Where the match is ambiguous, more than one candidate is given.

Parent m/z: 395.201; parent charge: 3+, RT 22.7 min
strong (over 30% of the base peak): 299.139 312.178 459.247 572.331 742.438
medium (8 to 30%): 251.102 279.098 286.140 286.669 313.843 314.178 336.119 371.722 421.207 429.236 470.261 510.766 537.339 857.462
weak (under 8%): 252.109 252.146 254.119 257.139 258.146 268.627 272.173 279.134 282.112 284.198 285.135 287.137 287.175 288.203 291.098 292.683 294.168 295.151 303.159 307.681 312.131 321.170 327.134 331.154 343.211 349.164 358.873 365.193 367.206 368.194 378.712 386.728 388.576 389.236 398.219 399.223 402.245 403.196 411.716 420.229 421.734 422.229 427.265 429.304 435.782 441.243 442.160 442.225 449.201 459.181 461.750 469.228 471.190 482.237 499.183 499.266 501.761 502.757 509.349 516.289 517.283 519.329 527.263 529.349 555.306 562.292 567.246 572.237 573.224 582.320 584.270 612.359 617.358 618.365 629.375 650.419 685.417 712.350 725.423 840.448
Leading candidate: YYDGIIFHR [confident]
Calculated mass: 1182.5822 Da
Share of listed intensity explained: 70%
Backbone bonds with an ion: 7 of 8
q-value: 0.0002
Protein: Peptidyl-prolyl cis-trans isomerase (MXAN_3764, Q1D5X7)
Residues: 78-86
Cleavage: one end was not made by the enzyme
Stretches of unproven order: H8-R9
Peak assignments: y2 = 312.178; y3 = 459.247; y4 = 572.331; y4++ = 286.669; y5 = 685.417; y5++ = 343.211; y6 = 742.438; y6++ = 371.722; y7 = 857.462; y7++ = 429.236; y8++ = 510.766; b2 = 327.134; b3 = 442.160; b4 = 499.183; y2-H2O = 294.168; y2-NH3 = 295.151; y4-NH3 = 555.306; y7-H2O++ = 420.229; y8-H2O++ = 501.761; a2 = 299.139; a4 = 471.190; internal YD-CO = 251.102; internal FH-CO = 257.139; internal YD = 279.098; internal GII = 284.198; internal FH = 285.135; internal DGI = 286.140; internal YDG = 336.119; internal IFH = 398.219; internal DGII = 399.223; internal YDGI = 449.201

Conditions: The sample analysed here came from Myxococcus xanthus DK 1622. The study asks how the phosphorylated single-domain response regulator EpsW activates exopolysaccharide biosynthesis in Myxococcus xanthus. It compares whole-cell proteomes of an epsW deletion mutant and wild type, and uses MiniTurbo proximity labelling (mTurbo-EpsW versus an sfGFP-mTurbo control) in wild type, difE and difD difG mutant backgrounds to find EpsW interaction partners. Sample conditions: strain: DK1622 background; material: cells. The enzyme used for digestion was trypsin. For these measurements the instrument was Orbitrap Exploris 480 and fragmentation was done by HCD.